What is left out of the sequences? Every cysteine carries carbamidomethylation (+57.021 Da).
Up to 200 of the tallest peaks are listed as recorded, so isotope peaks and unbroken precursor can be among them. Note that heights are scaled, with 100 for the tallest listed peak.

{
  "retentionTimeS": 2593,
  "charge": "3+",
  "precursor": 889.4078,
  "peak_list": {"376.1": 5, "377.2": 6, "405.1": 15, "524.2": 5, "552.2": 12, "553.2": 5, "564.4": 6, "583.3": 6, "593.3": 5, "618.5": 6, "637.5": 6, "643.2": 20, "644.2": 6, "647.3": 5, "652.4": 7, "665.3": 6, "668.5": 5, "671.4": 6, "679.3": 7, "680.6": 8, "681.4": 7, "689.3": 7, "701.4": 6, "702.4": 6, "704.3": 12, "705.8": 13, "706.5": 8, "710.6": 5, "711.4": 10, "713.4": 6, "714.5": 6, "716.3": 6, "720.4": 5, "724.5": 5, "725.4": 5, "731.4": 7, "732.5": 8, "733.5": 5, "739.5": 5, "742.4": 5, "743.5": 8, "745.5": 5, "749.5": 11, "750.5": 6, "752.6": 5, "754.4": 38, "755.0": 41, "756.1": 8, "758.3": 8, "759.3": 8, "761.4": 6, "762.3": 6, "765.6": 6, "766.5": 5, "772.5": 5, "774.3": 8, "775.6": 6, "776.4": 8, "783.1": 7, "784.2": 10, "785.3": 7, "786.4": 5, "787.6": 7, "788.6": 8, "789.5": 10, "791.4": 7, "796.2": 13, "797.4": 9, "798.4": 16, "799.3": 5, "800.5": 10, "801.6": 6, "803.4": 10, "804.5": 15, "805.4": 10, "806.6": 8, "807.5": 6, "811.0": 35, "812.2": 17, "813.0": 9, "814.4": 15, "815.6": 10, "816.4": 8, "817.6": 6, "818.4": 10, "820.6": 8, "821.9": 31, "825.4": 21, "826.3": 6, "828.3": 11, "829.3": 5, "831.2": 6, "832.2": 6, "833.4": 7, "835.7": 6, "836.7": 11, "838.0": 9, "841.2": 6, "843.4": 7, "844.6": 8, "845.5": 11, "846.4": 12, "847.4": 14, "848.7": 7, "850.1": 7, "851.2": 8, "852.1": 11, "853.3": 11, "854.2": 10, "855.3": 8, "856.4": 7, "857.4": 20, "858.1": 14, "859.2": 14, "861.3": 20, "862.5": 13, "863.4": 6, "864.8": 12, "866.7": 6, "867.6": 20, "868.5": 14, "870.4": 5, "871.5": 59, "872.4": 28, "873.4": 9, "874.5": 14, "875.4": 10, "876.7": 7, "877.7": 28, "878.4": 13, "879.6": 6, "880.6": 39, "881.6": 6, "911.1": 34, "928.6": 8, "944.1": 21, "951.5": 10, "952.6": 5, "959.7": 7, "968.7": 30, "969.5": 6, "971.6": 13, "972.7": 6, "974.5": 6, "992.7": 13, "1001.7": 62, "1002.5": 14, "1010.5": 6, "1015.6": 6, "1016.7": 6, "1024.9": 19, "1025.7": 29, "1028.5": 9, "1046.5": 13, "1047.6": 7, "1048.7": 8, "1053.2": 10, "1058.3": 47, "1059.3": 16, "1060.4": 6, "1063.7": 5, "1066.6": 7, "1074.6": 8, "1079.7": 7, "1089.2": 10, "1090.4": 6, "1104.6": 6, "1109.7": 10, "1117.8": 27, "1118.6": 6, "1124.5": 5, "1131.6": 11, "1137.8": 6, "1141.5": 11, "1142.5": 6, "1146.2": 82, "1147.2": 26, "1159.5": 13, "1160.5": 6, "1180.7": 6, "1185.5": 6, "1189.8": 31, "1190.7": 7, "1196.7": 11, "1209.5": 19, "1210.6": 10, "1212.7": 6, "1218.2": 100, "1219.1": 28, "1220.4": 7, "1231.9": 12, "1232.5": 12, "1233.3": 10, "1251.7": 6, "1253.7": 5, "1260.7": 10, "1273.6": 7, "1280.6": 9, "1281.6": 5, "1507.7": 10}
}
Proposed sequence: CAGSGGQLDSILPHQSPAWGPWGCK (prob. 90%)
Formula: C116H172N34O35S2
Monoisotopic mass: 2665.2166 Da
Error: -5.6 ppm
Intensity explained: 28%
Bond coverage: 16 of 24
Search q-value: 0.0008
Stretches of unproven order: C1-A2, Q7-L8, Q15-S16, P17-W19, P21-C24
Labelled peaks:
mz,ion
376.1,b4
647.3,y5
704.3,y6
705.8,y12++
731.4,b8
754.4,y13++
811.0,y14++
828.3,b9-H2O
829.3,b9-H2O M+1
846.4,b9
867.6,y15++
911.1,y16++
968.7,y17++
1001.7,b20-H2O++
1028.5,b11-H2O
1046.5,b11
1047.6,b11 M+1
1058.3,y9
1089.2,y19++
1117.8,y20++
1146.2,y21++
1159.5,b12
1160.5,b12 M+1
1189.8,y22++
1218.2,y23++
1260.7,b24++
1273.6,y11
1507.7,y13

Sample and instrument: Recorded for this sample: run type: standard; material: synthetic tryptic peptide pool. Mass spectrometer: Orbitrap Fusion ETD. Fragmentation method: CID. Low-resolution MS/MS; allow 0.5 m/z on fragment masses. Origin: chemical peptide synthesis.